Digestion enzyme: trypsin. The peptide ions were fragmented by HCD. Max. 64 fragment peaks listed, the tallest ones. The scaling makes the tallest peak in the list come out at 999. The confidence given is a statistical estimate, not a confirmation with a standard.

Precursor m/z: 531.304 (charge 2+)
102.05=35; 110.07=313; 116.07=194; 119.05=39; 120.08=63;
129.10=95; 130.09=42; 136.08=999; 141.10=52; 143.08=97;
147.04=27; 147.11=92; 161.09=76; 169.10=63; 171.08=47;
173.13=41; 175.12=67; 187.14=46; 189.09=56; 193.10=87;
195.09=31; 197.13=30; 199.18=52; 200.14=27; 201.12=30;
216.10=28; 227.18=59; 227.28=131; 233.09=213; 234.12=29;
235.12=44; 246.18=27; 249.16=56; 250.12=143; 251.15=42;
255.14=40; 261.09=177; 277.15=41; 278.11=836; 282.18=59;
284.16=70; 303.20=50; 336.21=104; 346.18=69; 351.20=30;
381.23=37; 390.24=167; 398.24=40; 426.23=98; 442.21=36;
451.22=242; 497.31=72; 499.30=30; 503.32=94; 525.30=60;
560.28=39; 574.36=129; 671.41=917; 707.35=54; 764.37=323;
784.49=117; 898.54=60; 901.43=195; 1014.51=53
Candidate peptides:
1) YNIPALSGVK (99%)
Modified residues: none | Bonds covered: 9 of 9 | Neutral mass: 1060.593 Da | Peptide ends: one end was not made by the enzyme
Marked peaks: 129.10 (y1-H2O) | 130.09 (y1-NH3) | 136.08 (Imm-Y) | 141.10 (internal PA-CO) | 147.11 (y1) | 169.10 (internal PA) | 173.13 (internal LS-CO) | 201.12 (internal LS) | 246.18 (y2) | 250.12 (a2) | 261.09 (b2-NH3) | 278.11 (b2) | 282.18 (internal IPA) | 303.20 (y3) | 336.21 (y7++) | 390.24 (y4) | 426.23 (internal PALSG) | 503.32 (y5) | 525.30 (internal PALSGV) | 574.36 (y6) | 671.41 (y7) | 784.49 (y8) | 898.54 (y9)